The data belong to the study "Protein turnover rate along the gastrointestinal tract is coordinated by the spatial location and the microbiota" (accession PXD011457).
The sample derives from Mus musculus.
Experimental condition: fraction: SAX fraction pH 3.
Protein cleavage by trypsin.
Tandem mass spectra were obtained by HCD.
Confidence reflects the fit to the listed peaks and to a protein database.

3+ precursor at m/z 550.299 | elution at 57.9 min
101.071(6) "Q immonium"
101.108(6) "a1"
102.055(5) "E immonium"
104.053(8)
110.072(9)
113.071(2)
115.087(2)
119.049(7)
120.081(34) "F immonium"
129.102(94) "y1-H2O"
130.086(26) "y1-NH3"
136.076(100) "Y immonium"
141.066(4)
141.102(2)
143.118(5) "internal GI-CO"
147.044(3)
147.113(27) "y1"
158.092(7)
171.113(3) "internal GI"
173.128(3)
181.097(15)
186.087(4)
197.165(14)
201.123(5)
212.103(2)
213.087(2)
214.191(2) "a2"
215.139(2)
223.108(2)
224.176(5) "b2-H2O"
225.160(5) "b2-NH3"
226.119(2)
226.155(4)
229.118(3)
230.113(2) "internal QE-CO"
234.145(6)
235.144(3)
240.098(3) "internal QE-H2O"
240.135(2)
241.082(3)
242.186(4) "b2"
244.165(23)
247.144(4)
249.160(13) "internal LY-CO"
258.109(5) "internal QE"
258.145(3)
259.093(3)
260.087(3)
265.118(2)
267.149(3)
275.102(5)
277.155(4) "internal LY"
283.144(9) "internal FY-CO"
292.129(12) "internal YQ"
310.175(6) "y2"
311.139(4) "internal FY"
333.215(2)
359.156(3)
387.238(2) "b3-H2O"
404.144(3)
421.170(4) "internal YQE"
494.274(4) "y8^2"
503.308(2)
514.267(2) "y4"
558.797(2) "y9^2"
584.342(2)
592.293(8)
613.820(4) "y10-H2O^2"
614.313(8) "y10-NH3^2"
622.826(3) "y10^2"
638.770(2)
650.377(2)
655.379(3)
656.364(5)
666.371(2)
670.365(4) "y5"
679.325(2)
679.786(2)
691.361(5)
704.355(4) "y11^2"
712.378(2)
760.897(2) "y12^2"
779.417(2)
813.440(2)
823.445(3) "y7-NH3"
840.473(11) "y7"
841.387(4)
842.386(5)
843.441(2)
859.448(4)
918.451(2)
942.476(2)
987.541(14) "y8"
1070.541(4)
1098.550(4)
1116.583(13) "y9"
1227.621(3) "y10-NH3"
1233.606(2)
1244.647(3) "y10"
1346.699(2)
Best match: KLYQEFGIRGFYK
How sure: very high, 99%
Also possible: nothing close
Formula: C80H117N19O19; Monoisotopic mass: 1647.8773 Da; Share of listed intensity explained: 66%; Bonds covered: 10 of 12; Protein: Mitochondrial carnitine/acylcarnitine carrier protein (Slc25a20, Q9Z2Z6); Protein's organism: Mus musculus; Measured neutral mass: 1647.875 Da